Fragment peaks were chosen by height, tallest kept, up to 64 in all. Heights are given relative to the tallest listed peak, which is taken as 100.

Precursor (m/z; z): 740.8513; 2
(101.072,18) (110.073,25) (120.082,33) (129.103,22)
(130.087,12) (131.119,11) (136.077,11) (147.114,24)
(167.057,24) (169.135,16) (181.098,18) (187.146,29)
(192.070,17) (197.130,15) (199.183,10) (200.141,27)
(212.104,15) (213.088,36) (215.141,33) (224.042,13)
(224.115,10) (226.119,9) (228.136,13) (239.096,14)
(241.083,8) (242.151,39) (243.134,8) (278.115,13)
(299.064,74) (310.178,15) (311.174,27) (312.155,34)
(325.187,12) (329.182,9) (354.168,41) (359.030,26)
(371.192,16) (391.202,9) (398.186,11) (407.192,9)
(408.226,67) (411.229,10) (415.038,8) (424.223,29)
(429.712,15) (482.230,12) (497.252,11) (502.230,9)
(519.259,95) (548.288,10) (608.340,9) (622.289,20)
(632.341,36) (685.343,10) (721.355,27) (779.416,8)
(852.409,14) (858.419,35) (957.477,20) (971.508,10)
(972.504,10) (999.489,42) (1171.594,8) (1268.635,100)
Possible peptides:
  [Gln->pyro-Glu]-QELQFDEAINYK (0.99)
PTMs: cyclisation to pyroglutamate on the N-terminus
Error: -0.1 ppm
Intensity explained: 25%
Source protein: Putative NADP-dependent oxidoreductase YfmJ (yfmJ, O34812)
Position in protein: 188-199
Protein's organism: Bacillus subtilis
Residues whose order the peaks leave open: D6-E7, A8-I9
Fragment ions:
imm Q 101.072
imm F 120.082
y(1)-H2O 129.103
y(1)-NH3 130.087
imm Y 136.077
y(1) 147.114
a(2) 213.088
b(2) 241.083
y(2) 310.178
b(3) 354.168
internal INY 391.202
y(3)-NH3 407.192
y(3) 424.223
b(4) 482.230
y(5) 608.340
y(11)²⁺ 685.343
y(7) 852.409
y(8) 999.489

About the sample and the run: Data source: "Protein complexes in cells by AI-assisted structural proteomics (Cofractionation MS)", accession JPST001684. This one is from Bacillus subtilis subsp. subtilis str. 168. Digestion protease: trypsin. The instrument in this experiment was Q Exactive.